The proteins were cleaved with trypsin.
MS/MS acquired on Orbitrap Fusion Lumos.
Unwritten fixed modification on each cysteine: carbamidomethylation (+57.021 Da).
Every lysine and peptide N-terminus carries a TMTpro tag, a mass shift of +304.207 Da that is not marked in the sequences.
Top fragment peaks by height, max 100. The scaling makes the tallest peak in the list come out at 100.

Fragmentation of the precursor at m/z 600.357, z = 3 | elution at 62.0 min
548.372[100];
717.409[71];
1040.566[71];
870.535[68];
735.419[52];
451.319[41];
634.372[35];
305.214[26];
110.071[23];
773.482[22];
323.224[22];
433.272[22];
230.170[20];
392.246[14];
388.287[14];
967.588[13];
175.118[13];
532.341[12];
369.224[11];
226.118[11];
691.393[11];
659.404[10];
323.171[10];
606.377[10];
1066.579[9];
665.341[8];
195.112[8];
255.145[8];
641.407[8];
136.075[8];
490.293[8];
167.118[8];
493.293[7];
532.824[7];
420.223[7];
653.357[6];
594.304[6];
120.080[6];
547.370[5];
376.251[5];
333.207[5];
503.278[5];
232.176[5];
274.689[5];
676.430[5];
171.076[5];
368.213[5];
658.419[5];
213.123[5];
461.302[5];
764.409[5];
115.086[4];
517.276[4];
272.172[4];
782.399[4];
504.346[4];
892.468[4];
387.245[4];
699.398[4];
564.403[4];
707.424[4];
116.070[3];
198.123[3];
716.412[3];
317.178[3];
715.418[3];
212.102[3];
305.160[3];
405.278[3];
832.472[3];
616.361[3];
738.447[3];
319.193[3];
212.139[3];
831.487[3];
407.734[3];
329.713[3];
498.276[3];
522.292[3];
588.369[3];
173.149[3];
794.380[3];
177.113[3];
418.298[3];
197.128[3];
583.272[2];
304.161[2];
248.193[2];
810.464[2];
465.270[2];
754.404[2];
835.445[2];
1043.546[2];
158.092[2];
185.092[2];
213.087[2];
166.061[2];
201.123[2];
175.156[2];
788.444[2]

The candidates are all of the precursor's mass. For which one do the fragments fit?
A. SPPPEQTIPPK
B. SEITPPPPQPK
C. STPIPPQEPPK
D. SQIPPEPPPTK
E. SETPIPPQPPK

Option B.

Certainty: 99%
What each peak is: 548.372 -> y2 | 717.409 -> b4-H2O | 870.535 -> y5 | 735.419 -> b4 | 451.319 -> y1 | 634.372 -> b3 | 305.214 -> cleaved tag | 773.482 -> y4 | 392.246 -> b1 | 967.588 -> y6 | 226.118 -> int. PQ | 659.404 -> y3-NH3 | 323.171 -> int. PPQ | 606.377 -> a3 | 195.112 -> int. PP | 167.118 -> int. PP-CO | 493.293 -> a2 | 532.824 -> y7(2+) | 420.223 -> int. PPPQ | 503.278 -> b2-H2O | 274.689 -> y2(2+) | 676.430 -> y3 | 658.419 -> y3-H2O | 517.276 -> int. PPPPQ | 387.245 -> y4(2+) | 707.424 -> a4 | 198.123 -> int. PQ-CO | 832.472 -> b5 | 616.361 -> b3-H2O